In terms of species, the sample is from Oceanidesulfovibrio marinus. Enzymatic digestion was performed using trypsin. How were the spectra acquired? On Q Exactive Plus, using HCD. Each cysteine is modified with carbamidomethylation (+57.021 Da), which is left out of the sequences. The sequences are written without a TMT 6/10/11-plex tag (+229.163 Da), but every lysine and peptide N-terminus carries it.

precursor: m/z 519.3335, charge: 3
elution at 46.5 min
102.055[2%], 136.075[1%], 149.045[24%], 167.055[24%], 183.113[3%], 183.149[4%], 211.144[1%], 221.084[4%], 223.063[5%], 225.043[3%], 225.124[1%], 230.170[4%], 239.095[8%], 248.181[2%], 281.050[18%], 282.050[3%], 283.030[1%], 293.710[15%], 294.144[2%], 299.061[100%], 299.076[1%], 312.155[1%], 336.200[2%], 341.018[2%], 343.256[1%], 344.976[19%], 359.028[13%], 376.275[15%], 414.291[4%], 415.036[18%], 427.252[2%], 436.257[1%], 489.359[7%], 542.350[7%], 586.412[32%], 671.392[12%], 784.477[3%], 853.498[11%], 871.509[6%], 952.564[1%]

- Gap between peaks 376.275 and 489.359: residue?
  The gap equals 113.084 and corresponds to leucine or isoleucine (L/I), which has a residue mass of 113.084.

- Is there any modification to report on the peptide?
  Nope.

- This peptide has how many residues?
  The peptide is 10 residues long.

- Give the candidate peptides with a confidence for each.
  LAQELSVPLK
Match probability: 99%

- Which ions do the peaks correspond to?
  {"y1": 376.275, "y2": 489.359, "y3": 586.412, "y3^2": 293.710, "b1": 343.256, "b2": 414.291, "b3": 542.350, "b4": 671.392, "b5": 784.477, "b6": 871.509, "b6-H2O": 853.498, "b7-H2O": 952.564, "immonium E": 102.055, "whole tag": 230.170}

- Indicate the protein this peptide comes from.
  DNA polymerase I (E8L03_15100, A0ABX6NIY4), residues 710 to 719 (other genes whose proteins hold it: 1).

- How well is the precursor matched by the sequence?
  The m/z should be 519.3323 in theory, so the error is +2.3 ppm.

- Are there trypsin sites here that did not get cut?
  Zero.